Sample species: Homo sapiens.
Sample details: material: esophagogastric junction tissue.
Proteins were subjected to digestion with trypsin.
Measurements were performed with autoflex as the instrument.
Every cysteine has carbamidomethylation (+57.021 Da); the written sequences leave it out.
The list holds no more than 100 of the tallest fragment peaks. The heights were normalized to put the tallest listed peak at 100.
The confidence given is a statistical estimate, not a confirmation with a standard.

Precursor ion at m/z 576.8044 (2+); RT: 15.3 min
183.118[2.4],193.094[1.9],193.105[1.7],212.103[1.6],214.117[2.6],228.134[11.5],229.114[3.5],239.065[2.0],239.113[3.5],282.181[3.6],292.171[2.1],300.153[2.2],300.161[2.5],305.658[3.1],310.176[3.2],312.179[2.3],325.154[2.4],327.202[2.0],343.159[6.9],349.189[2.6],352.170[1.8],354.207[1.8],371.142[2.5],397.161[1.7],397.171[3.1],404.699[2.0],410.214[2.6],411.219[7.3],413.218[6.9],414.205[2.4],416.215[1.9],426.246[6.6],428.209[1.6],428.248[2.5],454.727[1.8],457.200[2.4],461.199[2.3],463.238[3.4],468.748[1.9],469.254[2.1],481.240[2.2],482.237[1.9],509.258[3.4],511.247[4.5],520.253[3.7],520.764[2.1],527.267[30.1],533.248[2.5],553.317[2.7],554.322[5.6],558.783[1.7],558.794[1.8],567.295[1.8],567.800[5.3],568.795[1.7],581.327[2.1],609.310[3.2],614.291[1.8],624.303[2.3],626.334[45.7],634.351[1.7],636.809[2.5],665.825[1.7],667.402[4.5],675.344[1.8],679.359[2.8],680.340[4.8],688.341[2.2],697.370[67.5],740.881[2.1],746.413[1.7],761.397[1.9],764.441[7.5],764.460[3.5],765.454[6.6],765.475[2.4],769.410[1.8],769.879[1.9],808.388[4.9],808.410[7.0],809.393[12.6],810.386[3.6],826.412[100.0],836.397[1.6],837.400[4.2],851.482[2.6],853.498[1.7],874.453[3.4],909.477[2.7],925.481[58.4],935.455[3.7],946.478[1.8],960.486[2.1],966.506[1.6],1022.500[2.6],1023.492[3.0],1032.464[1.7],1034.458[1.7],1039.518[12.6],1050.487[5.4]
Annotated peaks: 312.179 (y2), 527.267 (y4), 626.334 (y5), 697.370 (y6), 349.189 (y6^2+), 826.412 (y7), 925.481 (y8), 1039.518 (y9), 228.134 (b2), 327.202 (b3), 509.258 (y4-H2O), 609.310 (y5-NH3), 679.359 (y6-H2O), 680.340 (y6-NH3), 808.410 (y7-H2O), 809.393 (y7-NH3), 454.727 (y8-NH3^2+), 1022.500 (y9-NH3), 310.176 (b3-NH3), 960.486 (b9-H2O), 481.240 (b9-NH3^2+), 567.800 (parent-H2O^2+), 214.117 (int(NV)), 239.113 (int(TH)), 300.153 (int(VEA)), 343.159 (int(NVE))
Call: LNVEAVNTHR
Certainty: 99%
Mods: none; Molecular formula: C48H81N17O16; Calculated monoisotopic mass: 1151.6047 Da; Precursor error: -9.1 ppm; Backbone bonds with an ion: 7 of 9; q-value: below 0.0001; Neutral mass: 1151.594 Da; Order not fixed by the main ion series: N7-T8, H9-R10